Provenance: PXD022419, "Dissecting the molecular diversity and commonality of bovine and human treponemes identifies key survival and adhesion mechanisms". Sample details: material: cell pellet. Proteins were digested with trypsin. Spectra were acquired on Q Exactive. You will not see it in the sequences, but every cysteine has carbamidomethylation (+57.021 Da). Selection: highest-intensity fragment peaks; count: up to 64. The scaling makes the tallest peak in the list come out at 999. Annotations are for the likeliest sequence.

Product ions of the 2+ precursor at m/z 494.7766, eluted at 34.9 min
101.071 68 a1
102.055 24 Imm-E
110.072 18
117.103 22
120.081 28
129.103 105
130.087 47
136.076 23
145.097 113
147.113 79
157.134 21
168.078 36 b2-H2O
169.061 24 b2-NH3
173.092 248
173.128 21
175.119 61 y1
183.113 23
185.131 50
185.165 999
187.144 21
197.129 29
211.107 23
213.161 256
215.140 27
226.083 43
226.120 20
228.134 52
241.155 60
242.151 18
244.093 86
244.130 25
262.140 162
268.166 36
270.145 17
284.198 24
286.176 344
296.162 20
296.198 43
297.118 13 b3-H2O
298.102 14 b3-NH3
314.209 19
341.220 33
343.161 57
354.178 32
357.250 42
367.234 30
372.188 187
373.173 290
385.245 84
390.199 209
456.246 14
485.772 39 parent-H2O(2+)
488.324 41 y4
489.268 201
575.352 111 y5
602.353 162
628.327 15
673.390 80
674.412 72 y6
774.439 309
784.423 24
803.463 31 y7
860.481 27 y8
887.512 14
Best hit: QGEVSSLIR - fairly confident, 90%
Modifications: none
Precursor mass error: +3.8 ppm
Bond coverage: 6 of 8
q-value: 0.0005
Precursor neutral mass: 987.539 Da
Another precursor seems to contribute: VITALVQDK [z=2] - y1 147.113; b2 213.161; y2 262.140; b3 314.209; b4 385.245; y3 390.199; y4 489.268; y5 602.353; y6 673.390; y7 774.439